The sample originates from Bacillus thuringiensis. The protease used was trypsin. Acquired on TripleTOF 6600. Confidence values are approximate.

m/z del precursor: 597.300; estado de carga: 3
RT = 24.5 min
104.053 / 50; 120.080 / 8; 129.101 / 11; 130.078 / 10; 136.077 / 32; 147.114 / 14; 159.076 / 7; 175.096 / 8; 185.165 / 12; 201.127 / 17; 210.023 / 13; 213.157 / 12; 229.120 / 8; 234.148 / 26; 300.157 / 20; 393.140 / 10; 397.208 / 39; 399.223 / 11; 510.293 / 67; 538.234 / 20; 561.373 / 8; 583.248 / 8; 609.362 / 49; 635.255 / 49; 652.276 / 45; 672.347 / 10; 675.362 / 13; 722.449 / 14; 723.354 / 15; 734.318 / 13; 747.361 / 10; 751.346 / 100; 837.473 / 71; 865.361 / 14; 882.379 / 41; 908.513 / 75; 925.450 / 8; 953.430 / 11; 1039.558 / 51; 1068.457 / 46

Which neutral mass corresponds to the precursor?
1788.878 Da, calculated as (m/z − 1.00728) × 3.

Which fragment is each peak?
y1+ +K 147.11 | y2+ +S 234.15 | y3+ +Y 397.21 | y4+ +L 510.29 | y5+ +V 609.36 | y6+ +L 722.45 | y7+ +D 837.47 | y8+ +A 908.51 | y9+ +M 1039.56 | b4+ 538.23 | b5+ +N 652.28 | b6+ +V 751.35 | b7+ +M 882.38 | b8+ +A 953.43 | b9+ +D 1068.46 | y1-H2O+ 129.10 | b5-NH3+ 635.26 | b6-NH3+ 734.32 | b7-NH3+ 865.36 | a6+ 723.35 | internal DL 229.12 | internal ADL 300.16 | internal YDN 393.14 | internal ADLV 399.22 | imm M 104.05 | imm Y 136.08

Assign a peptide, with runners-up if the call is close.
* KMYDNVMADLVLYSK 0.99

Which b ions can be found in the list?
b4, b5, b6, b7, b8 and b9.